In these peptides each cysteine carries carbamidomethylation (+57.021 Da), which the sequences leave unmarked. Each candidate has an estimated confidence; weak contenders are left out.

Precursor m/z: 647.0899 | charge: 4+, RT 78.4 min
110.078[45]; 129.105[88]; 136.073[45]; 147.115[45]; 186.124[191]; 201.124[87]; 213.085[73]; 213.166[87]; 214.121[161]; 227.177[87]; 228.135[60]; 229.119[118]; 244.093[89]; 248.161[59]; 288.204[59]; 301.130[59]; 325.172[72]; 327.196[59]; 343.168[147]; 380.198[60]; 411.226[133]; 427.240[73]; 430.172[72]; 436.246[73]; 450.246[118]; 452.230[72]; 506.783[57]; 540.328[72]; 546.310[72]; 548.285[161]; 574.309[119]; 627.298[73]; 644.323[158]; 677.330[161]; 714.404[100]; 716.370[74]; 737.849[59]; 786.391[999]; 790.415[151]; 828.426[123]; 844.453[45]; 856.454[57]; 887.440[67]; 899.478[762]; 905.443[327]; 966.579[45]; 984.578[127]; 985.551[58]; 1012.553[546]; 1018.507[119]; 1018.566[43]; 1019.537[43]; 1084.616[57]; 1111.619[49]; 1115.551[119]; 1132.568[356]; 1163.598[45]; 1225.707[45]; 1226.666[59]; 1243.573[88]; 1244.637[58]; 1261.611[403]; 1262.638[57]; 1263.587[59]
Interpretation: AAQRFPDLLVNVENLDIEHYTK - 99%
Modified residues: none
Theoretical neutral mass: 2584.3286 Da
Error: +0.8 ppm
Matched intensity: 70%
Cleavages seen: 16 of 21
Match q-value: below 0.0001
Stretches of unproven order: A1-R4, P6-D7, N11-V12
Ion assignments:
- 147.115: y1+
- 248.161: y2+
- 411.226: y3+
- 548.285: y4+
- 677.330: y5+
- 790.415: y6+
- 905.443: y7+
- 1018.507: y8+
- 1132.568: y9+
- 1261.611: y10+
- 737.849: y12++
- 427.240: b4+
- 214.121: b4++
- 574.309: b5+
- 786.391: b7+
- 899.478: b8+
- 450.246: b8++
- 1012.553: b9+
- 506.783: b9++
- 1111.619: b10+
- 1019.537: b18++
- 887.440: y7-H2O+
- 1115.551: y9-NH3+
- 1243.573: y10-H2O+
- 201.124: internal DL-CO
- 227.177: internal LL
- 228.135: internal NL
- 229.119: internal DL
- 244.093: internal EN
- 301.130: internal HY
- 430.172: internal EHY
- 136.073: Imm-Y

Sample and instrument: Source species: Cyprinus carpio. Recorded for this sample: material: skin mucus; treatment: Ichthyophthirius multifiliis exposure by cohabitation; time: 1 day post-exposure; group: exposed 1 day. Digestion was done with trypsin. Acquisition was done on TripleTOF 5600.